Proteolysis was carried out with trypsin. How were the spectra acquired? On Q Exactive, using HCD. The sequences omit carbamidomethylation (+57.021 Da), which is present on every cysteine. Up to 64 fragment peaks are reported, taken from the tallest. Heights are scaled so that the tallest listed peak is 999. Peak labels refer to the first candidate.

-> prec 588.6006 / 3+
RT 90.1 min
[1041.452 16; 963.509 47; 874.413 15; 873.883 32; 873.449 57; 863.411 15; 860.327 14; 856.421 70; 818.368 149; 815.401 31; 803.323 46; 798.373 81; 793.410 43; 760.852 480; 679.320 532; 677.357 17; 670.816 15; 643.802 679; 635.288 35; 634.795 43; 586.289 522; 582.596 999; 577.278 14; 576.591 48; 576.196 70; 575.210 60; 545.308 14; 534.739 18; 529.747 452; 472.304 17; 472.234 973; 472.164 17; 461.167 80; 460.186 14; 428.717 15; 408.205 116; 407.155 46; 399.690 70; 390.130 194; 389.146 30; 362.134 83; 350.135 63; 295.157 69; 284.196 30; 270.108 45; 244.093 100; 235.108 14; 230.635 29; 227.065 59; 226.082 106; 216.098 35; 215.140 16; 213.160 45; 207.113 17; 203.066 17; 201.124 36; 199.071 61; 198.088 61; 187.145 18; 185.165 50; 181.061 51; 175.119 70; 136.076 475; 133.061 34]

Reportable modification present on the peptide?
None.

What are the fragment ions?
175.119 is y(1) +R, 230.635 is y(3) 2+ +RE, 295.157 is y(4) 2+ +E, 815.401 is y(6) +PE, 408.205 is y(6) 2+, 472.234 is y(8) 2+ +GA, 529.747 is y(9) 2+ +D, 586.289 is y(10) 2+ +I, 643.802 is y(11) 2+ +D, 679.320 is y(12) 2+ +A, 760.852 is y(13) 2+ +Y, 818.368 is y(14) 2+ +D, 244.093 is b(2) +QD, 407.155 is b(3) +Y, 798.373 is y(6)-NH3, 399.690 is y(6)-NH3 2+, 1041.452 is y(9)-NH3, 577.278 is y(10)-H2O 2+, 634.795 is y(11)-H2O 2+, 635.288 is y(11)-NH3 2+, 226.082 is b(2)-H2O, 227.065 is b(2)-NH3, 389.146 is b(3)-H2O, 390.130 is b(3)-NH3, 460.186 is b(4)-H2O, 461.167 is b(4)-NH3, 575.210 is b(5)-H2O, 576.196 is b(5)-NH3, 803.323 is b(7)-H2O, 216.098 is a(2), 582.596 is prec-H2O 3+, 207.113 is int. YA-CO, 235.108 is int. YA, 350.135 is int. DYA, 136.076 is immonium Y

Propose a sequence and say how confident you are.
QDYADIDGAPEERER
Est. probability: 0.99

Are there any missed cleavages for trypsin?
The enzyme failed to cut after R13, giving a count of 1.

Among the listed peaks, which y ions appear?
y1, y3, y4, y6, y8, y9, y10, y11, y12, y13 and y14.